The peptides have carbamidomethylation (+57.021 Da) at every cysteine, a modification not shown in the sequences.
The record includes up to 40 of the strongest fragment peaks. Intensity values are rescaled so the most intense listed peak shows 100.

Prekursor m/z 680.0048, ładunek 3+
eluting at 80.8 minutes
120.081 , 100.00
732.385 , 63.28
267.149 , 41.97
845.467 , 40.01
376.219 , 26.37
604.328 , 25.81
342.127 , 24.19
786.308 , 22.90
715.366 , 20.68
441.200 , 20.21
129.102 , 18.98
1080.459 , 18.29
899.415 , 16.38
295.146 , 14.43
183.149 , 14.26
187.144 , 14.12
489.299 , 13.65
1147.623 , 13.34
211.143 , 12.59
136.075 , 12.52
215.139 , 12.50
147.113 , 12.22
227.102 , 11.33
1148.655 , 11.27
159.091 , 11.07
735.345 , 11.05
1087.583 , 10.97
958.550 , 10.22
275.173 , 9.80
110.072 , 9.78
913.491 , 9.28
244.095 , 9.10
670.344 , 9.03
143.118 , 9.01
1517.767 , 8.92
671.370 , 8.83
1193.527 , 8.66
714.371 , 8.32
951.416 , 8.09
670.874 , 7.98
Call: FFPEDVSEELIQDITQK
Confidence in the match: 0.99
Modified residues: none
Monoisotopic mass: 2036.9943 Da
Matched intensity: 76%
Bond coverage: 12 of 16
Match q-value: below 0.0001
Measured neutral mass: 2036.993 Da
What each peak is:
120.081 , 100.00 (Imm-F)
732.385 , 63.28 (y6+)
267.149 , 41.97 (a2+)
845.467 , 40.01 (y7+)
376.219 , 26.37 (y3+)
604.328 , 25.81 (y5+)
342.127 , 24.19 (PED internal)
786.308 , 22.90 (none)
715.366 , 20.68 (y6-NH3+)
441.200 , 20.21 (PEDV internal)
129.102 , 18.98 (y1-H2O+)
1080.459 , 18.29 (b9+)
899.415 , 16.38 (none)
295.146 , 14.43 (b2+)
183.149 , 14.26 (none)
187.144 , 14.12 (IT-CO internal)
489.299 , 13.65 (y4+)
1147.623 , 13.34 (none)
211.143 , 12.59 (none)
136.075 , 12.52 (none)
215.139 , 12.50 (IT internal)
147.113 , 12.22 (y1+)
227.102 , 11.33 (PE internal)
1148.655 , 11.27 (none)
159.091 , 11.07 (none)
735.345 , 11.05 (b6+)
1087.583 , 10.97 (y9+)
958.550 , 10.22 (y8+)
275.173 , 9.80 (y2+)
110.072 , 9.78 (none)
913.491 , 9.28 (none)
244.095 , 9.10 (none)
670.344 , 9.03 (none)
143.118 , 9.01 (none)
1517.767 , 8.92 (y13+)
671.370 , 8.83 (none)
1193.527 , 8.66 (b10+)
714.371 , 8.32 (y6-H2O+)
951.416 , 8.09 (b8+)
670.874 , 7.98 (none)

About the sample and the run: Organism(s): Scophthalmus maximus. Recorded for this sample: material: liver lipid droplets; time: 48 hours post-injection; treatment: PBS injection (control). Protein cleavage by trypsin. The mass spectrometer used was Q Exactive HF, with HCD as the fragmentation method.